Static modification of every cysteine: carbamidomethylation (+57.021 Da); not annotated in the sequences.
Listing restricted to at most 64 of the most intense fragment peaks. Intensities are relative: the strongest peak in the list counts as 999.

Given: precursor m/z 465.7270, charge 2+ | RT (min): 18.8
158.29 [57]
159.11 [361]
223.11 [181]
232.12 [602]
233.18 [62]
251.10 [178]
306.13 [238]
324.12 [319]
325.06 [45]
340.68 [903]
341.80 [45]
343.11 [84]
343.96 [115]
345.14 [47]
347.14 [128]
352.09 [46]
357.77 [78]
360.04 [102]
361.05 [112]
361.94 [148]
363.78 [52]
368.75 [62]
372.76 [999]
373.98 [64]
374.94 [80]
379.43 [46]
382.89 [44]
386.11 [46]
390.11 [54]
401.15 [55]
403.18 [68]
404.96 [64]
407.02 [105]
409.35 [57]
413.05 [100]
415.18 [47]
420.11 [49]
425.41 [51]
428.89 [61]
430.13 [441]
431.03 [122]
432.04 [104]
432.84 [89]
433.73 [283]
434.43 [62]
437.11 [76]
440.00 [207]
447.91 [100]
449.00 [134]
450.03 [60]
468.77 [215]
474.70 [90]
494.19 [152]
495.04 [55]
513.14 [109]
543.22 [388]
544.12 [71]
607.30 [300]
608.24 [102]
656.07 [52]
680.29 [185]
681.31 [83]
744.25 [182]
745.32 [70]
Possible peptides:
* SVHIM[Oxidation]DGR, very strong, 99%
Modified residues: oxidation on M5 | Molecular formula: C37H63N13O13S | Theoretical neutral mass: 929.4389 Da | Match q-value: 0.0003 | Protein: Acetylglutamate kinase (argB, D6GTX9) | Neutral mass: 929.439 Da | Stretches of unproven order: S1-V2, G7-R8
Peak labels: 159.11 -> a2, 232.12 -> y2, 306.13 -> b3-18, 324.12 -> b3, 347.14 -> y3, 372.76 -> y6^2, 494.19 -> y4, 495.04 -> y4 iso1, 607.30 -> y5, 608.24 -> y5 iso1, 744.25 -> y6, 745.32 -> y6 iso1

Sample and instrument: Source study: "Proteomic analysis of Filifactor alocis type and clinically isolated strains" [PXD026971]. Origin (species): Filifactor alocis. Plate-grown cells (FAA, anaerobic, 3 days) suspended in PBS, digested with PreOmics iST kit; nano-LC C18 (EASY-Spray) 110 min gradient, Orbitrap Fusion DDA, HCD ion trap MS/MS; pooled reference sample for Progenesis label-free quantification. Sample details: material: cells; medium: fastidious anaerobe agar; time: 3 days; extract: tryptic digest (PreOmics iST). The protein sample was treated with trypsin for digestion. Fragmentation by HCD; spectra measured on Orbitrap Fusion. Fragment tolerance: 0.5 m/z.